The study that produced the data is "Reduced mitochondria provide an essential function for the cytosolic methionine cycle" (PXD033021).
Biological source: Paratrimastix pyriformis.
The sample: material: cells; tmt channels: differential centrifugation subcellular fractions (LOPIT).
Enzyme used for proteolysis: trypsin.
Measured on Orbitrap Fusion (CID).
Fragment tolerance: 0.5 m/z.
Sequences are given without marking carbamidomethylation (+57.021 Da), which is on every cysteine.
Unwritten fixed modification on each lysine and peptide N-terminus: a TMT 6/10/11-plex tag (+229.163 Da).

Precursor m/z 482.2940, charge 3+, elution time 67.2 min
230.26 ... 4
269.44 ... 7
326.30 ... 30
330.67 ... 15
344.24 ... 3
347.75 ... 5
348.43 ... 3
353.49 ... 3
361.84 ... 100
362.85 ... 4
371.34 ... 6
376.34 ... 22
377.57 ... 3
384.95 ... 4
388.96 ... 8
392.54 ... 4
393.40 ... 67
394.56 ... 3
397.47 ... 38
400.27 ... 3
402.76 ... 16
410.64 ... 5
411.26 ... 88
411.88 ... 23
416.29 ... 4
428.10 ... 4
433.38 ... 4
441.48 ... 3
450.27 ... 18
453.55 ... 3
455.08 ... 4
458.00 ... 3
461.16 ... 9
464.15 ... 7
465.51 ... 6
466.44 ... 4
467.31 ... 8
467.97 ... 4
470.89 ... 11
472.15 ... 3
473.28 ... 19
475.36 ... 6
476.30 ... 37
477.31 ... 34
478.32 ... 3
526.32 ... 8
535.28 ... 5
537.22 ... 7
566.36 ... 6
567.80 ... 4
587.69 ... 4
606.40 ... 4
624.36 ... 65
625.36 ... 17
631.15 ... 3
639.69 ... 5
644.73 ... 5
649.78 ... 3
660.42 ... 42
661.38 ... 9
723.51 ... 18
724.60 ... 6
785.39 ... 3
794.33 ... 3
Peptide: GLHNAVFTK 99%
Chemical formula: C61[13C]8H111N15[15N]2O16 | Calculated mass: 1443.8604 Da | Cleavages seen: 6 of 8 | Protein match: CAAX prenyl protease 2/Lysostaphin resistance protein A-like domain-containing protein (PAPYR_7671, A0ABQ8UFP5) | Residues the ladder does not order: G1-L2, F7-T8
Explained peaks: 361.84 (b5++), 411.26 (b6++), 624.36 (y3), 397.47 (y5++), 476.30 (precursor-H2O+++), 326.30 (b4++), 376.34 (y1), 723.51 (y4), 625.36 (y3 isotope), 526.32 (b8-H2O++), 537.22 (b3), 724.60 (y4 isotope), 606.40 (y3-H2O), 400.27 (b2)